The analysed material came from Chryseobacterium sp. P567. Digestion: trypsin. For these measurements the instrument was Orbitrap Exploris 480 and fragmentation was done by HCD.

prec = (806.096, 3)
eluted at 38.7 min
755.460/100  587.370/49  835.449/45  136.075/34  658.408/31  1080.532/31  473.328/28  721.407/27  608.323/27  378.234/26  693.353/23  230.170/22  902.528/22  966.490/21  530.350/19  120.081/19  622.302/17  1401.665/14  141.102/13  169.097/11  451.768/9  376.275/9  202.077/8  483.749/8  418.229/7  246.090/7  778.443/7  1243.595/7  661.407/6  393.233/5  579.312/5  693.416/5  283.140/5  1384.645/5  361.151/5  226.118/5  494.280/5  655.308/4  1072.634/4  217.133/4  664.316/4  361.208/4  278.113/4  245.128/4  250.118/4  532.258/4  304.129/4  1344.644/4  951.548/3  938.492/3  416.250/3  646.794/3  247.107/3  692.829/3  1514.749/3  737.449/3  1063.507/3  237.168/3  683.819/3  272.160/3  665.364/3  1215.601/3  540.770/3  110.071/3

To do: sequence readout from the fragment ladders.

Converting the precursor at m/z 806.096 (3+) to neutral mass gives 2415.266 Da.

Beginning at water plus a proton (19.018), read the y ions from the C-terminus:
y1 376.275: +357.257 = K(+229.16)
y2 473.328: +97.053 = P
y3 530.350: +57.022 = G
y4 587.370: +57.020 = G
y5 658.408: +71.038 = A
y6 755.460: +97.052 = P
y7 902.528: +147.068 = F
y9 1072.634: +170.106 = possibly A + V, or G + L/I
Spacing between the final y ion and MH+: 1343.64 = a gap, left open

The b ions, taken from the N-terminus, build up from a proton (1.007):
b1 393.233: +392.226 = Y with the terminal +229.16
b2 494.280: +101.047 = T
b3 608.323: +114.043 = N
b4 721.407: +113.084 = L/I
b5 835.449: +114.042 = N
b6 966.490: +131.041 = M
b7 1080.532: +114.042 = N
b8 1243.595: +163.063 = Y
b9 1344.644: +101.049 = T
b10 1401.665: +57.021 = G
b11 1514.749: +113.084 = L/I

The match is the peptide (+229.16)-YTNINMNYTGIFPAGGPK(+229.16). Its calculated mass is 2415.266 Da. These steps cannot tell L from I.

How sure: near certain
Explained peaks: immonium F = 120.081, immonium Y = 136.075, int. PA-CO = 141.102, int. PA = 169.097, int. FP-CO = 217.133, int. PAG = 226.118, cleaved tag = 230.170, y(2)(2+) = 237.168, int. FP = 245.128, int. NM = 246.090, int. NY-CO = 250.118, int. TGI = 272.160, int. NY = 278.113, int. PAGG = 283.140, y(1) = 376.275, y(6)(2+) = 378.234, b(1) = 393.233, y(7)(2+) = 451.768, y(2) = 473.328, b(2) = 494.280, y(3) = 530.350, y(4) = 587.370, b(3) = 608.323, y(5) = 658.408, a(4) = 693.416, b(4) = 721.407, y(6) = 755.460, b(5) = 835.449, y(7) = 902.528, a(6) = 938.492, b(6) = 966.490, b(7)-NH3 = 1063.507, y(9) = 1072.634, b(7) = 1080.532, a(8) = 1215.601, b(8) = 1243.595, b(9) = 1344.644, b(10)-NH3 = 1384.645, b(10) = 1401.665, b(11) = 1514.749